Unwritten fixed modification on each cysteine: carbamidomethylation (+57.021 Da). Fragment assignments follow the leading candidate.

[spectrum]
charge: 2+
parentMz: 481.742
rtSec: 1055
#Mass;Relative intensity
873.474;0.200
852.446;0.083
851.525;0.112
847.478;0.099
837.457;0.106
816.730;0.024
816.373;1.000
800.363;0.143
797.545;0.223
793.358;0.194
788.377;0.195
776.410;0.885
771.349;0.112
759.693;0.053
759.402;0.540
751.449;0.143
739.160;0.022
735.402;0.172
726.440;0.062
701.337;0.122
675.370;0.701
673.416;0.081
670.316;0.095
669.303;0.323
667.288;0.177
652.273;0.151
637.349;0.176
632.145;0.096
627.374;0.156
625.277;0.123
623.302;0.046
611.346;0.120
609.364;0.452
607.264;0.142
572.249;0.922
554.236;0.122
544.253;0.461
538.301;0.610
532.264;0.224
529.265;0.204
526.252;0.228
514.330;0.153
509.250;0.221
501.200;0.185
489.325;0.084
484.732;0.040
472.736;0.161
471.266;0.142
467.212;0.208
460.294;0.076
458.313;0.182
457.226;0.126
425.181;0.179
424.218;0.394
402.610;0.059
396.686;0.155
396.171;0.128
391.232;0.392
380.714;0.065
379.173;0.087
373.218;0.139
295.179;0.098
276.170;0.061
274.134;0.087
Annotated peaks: 391.232 is y3, 538.301 is y4, 675.370 is y5, 776.410 is y6, 425.181 is b4, 572.249 is b5, 669.303 is b6, 816.373 is b7, 276.170 is y2-H2O, 554.236 is b5-H2O, 544.253 is a5, 788.377 is a7, 472.736 is precursor-H2O++
Assignment: DATHFPFK
How sure: 99%
Modifications: none; Elemental formula: C46H63N11O12; Theoretical neutral mass: 961.4658 Da; Bonds covered: 6 of 7; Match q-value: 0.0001

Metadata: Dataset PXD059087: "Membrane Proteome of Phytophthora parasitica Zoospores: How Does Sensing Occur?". The sample was obtained from Phytophthora nicotianae. The study asks which membrane proteins of Phytophthora parasitica zoospores could mediate environmental sensing, and whether they are polarized between flagella and cell body. Flagella and cell bodies were separated by vortexing, enriched for membrane proteins, gel-fractionated into bands and analysed by label-free LC-MS/MS in four biological replicates per fraction. Conditions of this sample: material: zoospore flagella membrane fraction; time: zoospore stage; medium: V8 liquid medium, then 2% water agar for 7 days, zoospores released in water; extract: membrane-enriched (Mem-PER), SDS-PAGE gel band in-gel tryptic digest. Peptides were produced with trypsin as the protease. Instrument: timsTOF Pro.